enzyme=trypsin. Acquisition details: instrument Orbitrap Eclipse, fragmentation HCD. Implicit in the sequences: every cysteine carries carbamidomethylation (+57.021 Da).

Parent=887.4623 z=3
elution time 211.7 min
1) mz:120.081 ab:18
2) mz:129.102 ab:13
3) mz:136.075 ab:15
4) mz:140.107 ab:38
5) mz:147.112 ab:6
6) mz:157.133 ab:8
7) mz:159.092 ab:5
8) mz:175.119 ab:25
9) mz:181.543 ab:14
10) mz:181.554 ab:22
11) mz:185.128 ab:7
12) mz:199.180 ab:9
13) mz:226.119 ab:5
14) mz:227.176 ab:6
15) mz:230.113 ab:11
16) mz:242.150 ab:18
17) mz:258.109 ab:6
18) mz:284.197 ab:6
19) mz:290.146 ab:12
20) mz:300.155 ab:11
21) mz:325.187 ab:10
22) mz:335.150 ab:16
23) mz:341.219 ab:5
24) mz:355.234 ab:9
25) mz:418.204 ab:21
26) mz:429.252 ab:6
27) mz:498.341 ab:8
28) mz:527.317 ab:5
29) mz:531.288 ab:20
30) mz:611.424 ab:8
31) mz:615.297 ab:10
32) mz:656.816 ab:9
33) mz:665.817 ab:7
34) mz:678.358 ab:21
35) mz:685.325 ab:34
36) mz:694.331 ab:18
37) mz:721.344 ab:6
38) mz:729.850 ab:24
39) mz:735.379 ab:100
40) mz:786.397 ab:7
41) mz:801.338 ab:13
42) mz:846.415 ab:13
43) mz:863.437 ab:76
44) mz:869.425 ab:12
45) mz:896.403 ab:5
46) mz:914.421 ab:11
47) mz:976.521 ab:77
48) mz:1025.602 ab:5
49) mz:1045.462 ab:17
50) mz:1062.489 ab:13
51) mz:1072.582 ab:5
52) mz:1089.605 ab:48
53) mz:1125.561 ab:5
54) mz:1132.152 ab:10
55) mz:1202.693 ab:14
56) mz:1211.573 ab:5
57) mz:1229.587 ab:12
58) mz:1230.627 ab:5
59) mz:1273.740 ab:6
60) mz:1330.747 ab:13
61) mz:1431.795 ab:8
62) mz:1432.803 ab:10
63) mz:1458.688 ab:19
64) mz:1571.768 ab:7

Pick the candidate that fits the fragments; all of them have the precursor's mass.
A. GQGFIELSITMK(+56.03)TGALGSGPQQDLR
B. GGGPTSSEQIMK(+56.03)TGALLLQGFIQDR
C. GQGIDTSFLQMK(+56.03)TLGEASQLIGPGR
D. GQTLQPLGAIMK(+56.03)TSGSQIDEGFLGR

Chosen: B (GGGPTSSEQIMK(+56.03)TGALLLQGFIQDR). The b and y ion matches total 2 for A, 23 for B, 1 for C and 2 for D.

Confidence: 90%
Assignments: 175.119 is y1 +R, 290.146 is y2 +D, 418.204 is y3 +Q, 531.288 is y4 +I, 678.358 is y5 +F, 735.379 is y6 +G, 863.437 is y7 +Q, 976.521 is y8 +L, 1089.605 is y9 +L, 1202.693 is y10 +L, 1330.747 is y12 +GA, 1431.795 is y13 +T, 801.338 is b9, 914.421 is b10 +I, 1045.462 is b11 +M, 1229.587 is b12 +K(+56.03), 615.297 is b12²⁺, 665.817 is b13²⁺ +T, 694.331 is b14²⁺ +G, 1458.688 is b15 +A, 729.850 is b15²⁺, 1571.768 is b16 +L, 786.397 is b16²⁺, 846.415 is y7-NH3, 1072.582 is y9-NH3, 896.403 is b10-H2O, 1211.573 is b12-H2O, 656.816 is b13-H2O²⁺, 685.325 is b14-H2O²⁺, 157.133 is int AL-CO, 185.128 is int AL, 199.180 is int LL-CO, 227.176 is int LL, 230.113 is int TGA, 242.150 is int QI, 258.109 is int EQ, 355.234 is int LLQ, 429.252 is int IMK(+56.03), 120.081 is Imm-F, 1432.803 is y13 isotope